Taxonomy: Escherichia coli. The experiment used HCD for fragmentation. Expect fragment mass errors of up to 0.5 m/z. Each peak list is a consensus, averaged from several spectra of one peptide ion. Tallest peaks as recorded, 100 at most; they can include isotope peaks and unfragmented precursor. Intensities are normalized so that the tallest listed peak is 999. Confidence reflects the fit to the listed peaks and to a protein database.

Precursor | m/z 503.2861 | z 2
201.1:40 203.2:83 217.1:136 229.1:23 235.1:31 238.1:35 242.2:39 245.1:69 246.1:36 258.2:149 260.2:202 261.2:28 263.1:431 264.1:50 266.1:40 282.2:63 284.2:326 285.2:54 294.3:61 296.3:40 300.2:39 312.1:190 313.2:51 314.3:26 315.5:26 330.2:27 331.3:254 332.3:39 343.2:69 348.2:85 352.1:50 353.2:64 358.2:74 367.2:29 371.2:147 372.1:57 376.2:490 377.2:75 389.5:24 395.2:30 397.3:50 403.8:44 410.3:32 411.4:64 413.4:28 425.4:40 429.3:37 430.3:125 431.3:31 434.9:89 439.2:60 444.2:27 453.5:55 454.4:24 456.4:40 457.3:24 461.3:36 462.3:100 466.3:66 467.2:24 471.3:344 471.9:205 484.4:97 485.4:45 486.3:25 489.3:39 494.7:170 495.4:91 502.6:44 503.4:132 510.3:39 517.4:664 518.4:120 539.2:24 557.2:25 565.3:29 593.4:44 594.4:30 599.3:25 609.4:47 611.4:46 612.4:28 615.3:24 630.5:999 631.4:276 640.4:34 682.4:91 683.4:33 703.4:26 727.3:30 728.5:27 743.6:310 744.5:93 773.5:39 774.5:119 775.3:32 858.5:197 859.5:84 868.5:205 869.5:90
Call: M[Oxidation]DIISVALK (firm)
Monoisotopic mass: 1004.5576 Da
Explained intensity: 50%
Taxon: Escherichia coli
Stretches of unproven order: L8-K9
Fragment matches:
235.1: a2+
242.2: y2-H2O+
245.1: b2-H2O+
260.2: y2+
263.1: b2+
331.3: y3+
348.2: a3+
358.2: b3-H2O+
376.2: b3+
377.2: b3+ isotope
430.3: y4+
431.3: y4+ isotope
471.3: b4-H2O+
489.3: b4+
517.4: y5+
518.4: y5+ isotope
630.5: y6+
631.4: y6+ isotope
743.6: y7+
744.5: y7+ isotope
858.5: y8+